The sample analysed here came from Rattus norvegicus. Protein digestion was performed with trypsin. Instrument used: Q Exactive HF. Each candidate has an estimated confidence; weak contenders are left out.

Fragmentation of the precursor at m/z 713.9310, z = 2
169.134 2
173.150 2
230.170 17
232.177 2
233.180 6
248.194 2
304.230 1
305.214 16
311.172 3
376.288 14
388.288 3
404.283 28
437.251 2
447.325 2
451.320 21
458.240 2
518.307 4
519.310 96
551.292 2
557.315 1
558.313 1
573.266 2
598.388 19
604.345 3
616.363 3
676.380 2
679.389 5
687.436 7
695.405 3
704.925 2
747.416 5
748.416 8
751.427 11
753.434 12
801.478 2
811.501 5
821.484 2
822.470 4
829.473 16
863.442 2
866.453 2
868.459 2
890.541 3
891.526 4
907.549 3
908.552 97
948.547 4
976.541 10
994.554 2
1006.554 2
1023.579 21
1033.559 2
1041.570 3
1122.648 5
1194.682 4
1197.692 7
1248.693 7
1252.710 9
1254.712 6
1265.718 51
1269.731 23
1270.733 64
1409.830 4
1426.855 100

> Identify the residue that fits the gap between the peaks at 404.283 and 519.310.
The interval measures 115.027 and matches aspartate (D), residue mass 115.027.

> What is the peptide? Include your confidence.
(tmtpro)-VDPVNFK(tmtpro)
Estimated confidence: 0.99

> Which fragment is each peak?
whole tag 305.214
int PVN 311.172
a1 376.288
b1 404.283
y1 451.320
int PVNF 458.240
b2 519.310
y2 598.388
b3 616.363
y3-NH3 695.405
parent-H2O^2 704.925
a5 801.478
y4 811.501
b5 829.473
y5-NH3 891.526
y5 908.552
a6 948.547
b6 976.541
y6-NH3 1006.554
y6 1023.579
parent 1426.855

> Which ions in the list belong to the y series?
y1, y2, y4, y5 and y6.